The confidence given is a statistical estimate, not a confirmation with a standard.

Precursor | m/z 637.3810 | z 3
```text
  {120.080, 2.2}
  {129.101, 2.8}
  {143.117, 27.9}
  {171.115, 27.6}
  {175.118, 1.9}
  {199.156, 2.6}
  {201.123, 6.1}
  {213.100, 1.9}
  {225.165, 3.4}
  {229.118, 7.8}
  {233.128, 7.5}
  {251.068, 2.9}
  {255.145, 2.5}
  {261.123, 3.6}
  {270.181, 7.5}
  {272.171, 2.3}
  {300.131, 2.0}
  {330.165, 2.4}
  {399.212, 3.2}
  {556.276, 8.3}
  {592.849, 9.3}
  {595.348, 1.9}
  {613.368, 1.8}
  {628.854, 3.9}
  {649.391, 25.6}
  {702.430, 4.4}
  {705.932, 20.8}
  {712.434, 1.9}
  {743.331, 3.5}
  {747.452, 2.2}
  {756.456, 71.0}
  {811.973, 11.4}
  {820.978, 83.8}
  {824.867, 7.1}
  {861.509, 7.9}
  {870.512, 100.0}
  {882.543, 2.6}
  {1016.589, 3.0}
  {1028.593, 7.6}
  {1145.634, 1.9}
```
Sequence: AVVETLLRPTQFGLIPR
Certainty: 0.99
Other candidates: none found
Modifications: none; Molecular formula: C88H148N24O23; Theoretical neutral mass: 1909.1149 Da; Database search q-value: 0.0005; Protein's organism: Heligmosomoides polygyrus; Precursor neutral mass: 1909.121 Da
Annotated peaks:
- imm. F, 120.080
- a(2)+, 143.117
- b(2)+, 171.115
- y(1)+, 175.118
- int. VE-CO, 201.123
- int. VE, 229.118
- y(2)-NH3+, 255.145
- b(3)+, 270.181
- y(2)+, 272.171
- int. VET, 330.165
- y(10)++, 592.849
- b(6)-H2O+, 595.348
- y(11)++, 649.391
- y(6)+, 702.430
- y(12)++, 705.932
- y(13)-H2O++, 747.452
- y(13)++, 756.456
- y(14)-H2O++, 811.973
- y(14)++, 820.978
- y(15)-H2O++, 861.509
- y(15)++, 870.512
- b(8)+, 882.543
- y(9)+, 1028.593

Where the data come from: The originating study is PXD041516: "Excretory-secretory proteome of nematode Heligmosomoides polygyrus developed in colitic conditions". The sample under study is from Heligmosomoides polygyrus bakeri. Experimental condition: material: excretory-secretory products; time: L4 stage (6 days post infection). The enzyme used for digestion was trypsin. Instrument used: LTQ Orbitrap Elite.